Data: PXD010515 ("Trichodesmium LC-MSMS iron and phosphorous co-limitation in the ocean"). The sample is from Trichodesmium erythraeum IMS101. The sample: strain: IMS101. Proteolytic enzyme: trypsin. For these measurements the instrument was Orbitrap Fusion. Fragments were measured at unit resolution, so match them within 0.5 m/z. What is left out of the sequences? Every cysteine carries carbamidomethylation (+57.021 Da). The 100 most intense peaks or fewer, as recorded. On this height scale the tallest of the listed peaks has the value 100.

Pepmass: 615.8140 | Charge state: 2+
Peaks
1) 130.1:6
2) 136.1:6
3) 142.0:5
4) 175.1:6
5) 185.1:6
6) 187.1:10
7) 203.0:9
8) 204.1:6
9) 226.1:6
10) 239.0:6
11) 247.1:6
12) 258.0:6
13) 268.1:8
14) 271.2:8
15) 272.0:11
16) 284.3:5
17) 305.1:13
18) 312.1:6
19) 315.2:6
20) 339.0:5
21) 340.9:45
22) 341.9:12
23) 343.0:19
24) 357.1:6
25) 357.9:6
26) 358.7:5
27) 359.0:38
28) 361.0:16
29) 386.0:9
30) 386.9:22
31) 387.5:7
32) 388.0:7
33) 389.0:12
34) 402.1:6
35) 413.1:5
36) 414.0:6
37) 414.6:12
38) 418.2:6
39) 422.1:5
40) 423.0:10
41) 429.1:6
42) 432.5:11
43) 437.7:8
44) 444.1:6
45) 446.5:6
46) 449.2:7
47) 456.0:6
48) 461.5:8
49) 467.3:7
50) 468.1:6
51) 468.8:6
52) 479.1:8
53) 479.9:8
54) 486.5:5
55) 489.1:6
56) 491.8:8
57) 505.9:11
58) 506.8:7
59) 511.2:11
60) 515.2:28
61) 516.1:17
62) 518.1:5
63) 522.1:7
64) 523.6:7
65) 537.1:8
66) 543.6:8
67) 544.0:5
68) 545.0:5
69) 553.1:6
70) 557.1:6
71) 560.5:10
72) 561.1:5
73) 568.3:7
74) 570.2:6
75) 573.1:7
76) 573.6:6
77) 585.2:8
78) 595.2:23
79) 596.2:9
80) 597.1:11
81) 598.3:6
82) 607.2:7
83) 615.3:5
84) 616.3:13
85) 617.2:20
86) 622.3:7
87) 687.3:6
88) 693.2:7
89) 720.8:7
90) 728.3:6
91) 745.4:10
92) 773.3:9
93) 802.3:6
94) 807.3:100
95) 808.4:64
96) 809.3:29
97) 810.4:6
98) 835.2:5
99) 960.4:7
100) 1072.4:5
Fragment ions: 305.1 -> y3; 418.2 -> y4; 515.2 -> y5; 745.4 -> y7; 960.4 -> y9; 142.0 -> b1; 271.2 -> b2; 130.1 -> y1-NH3; 187.1 -> y2-NH3; 728.3 -> y7-NH3; 1072.4 -> y10-NH3; 597.1 -> b5-H2O; 357.1 -> a3
Rank 1: (ac)-VENTETPLTGK
Match confidence: strong, 90%
Modifications: acetylation on the N-terminus | Chemical formula: C52H87N13O21 | Calculated monoisotopic mass: 1229.6139 Da | Mass error: -0.4 ppm | Explained intensity: 11% | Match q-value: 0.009 | Protein: Transcriptional regulator, AbrB family (Tery_0216, Q119W9) | Taxon: Trichodesmium erythraeum | Neutral mass: 1229.613 Da | Residues the ladder does not order: N3-T4, E5-T6, T9-K11